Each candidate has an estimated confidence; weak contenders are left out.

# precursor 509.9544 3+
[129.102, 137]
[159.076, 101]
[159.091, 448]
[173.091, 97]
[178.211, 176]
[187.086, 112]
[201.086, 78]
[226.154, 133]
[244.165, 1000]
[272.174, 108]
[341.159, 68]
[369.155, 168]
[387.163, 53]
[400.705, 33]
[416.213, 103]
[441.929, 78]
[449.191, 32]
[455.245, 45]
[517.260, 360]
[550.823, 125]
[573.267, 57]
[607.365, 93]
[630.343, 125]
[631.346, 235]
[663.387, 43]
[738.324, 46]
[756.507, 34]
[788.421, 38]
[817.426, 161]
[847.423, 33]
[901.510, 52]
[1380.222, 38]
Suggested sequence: GDAALAKGSDLLGIAR
Estimated confidence: 0.60
Other contenders: another sequence or form (0.40)
Neutral mass: 1526.841 Da
Fragment ions: 550.823 y11^2; 607.365 y12^2; 901.510 y9
Likely interfering peptide: EAWLTGDPK [z=2] - 201.086 b2; 244.165 y2; 387.163 b3; 416.213 y4; 517.260 y5; 630.343 y6

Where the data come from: Digestion of the proteins employed trypsin. Acquisition details: instrument Orbitrap Fusion Lumos, fragmentation HCD.